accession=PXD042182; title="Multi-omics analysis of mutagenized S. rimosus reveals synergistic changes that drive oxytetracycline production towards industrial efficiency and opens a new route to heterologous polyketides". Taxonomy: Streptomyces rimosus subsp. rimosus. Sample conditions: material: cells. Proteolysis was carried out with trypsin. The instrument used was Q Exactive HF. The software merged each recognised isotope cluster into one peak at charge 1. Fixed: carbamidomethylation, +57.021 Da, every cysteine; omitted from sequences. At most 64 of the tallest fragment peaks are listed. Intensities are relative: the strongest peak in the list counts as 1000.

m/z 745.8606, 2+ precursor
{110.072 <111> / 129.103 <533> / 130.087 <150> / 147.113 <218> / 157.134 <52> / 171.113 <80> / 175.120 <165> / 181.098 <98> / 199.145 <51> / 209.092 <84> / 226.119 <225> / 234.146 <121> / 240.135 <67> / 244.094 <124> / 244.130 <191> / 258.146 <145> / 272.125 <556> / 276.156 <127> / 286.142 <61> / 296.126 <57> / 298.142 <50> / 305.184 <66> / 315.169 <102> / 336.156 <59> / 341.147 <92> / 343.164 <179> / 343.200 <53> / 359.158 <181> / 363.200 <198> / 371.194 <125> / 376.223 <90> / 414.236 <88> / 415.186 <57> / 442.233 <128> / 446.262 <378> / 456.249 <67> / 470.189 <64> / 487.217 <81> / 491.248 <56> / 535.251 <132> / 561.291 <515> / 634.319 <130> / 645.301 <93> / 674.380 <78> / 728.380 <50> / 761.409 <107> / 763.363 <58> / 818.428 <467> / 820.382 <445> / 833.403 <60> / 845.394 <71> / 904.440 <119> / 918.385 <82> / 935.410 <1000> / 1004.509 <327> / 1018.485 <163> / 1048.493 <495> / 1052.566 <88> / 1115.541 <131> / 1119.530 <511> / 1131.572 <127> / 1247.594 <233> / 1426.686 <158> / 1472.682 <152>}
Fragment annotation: y1 +K at 147.113 | y2 +E at 276.156 | y4 +GL at 446.262 | y5 +N[Deamidated] at 561.291 | y6 +I at 674.380 | y7 +S at 761.409 | y8 +G at 818.428 | y9 +W at 1004.509 | y11 +DQ at 1247.594 | b2 +DK at 244.130 | b3 +D at 359.158 | b4 +Q at 487.217 | y1-H2O at 129.103 | y1-NH3 at 130.087 | y2-H2O at 258.146 | y10-NH3 at 1115.541 | b2-H2O at 226.119 | b3-H2O at 341.147 | b4-NH3 at 470.189 | IN[Deamidated]G internal at 286.142 | N[Deamidated]GLE internal at 415.186
ID: DKDQWGSIN[Deamidated]GLEK [99%]
Chemical formula: C64H99N17O24 | Precursor mass error: +1.2 ppm | Cleavages seen: 10 of 12 | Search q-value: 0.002 | Source protein: Superoxide dismutase (sodF1, A0ABY3Z643) | Observed mass: 1489.707 Da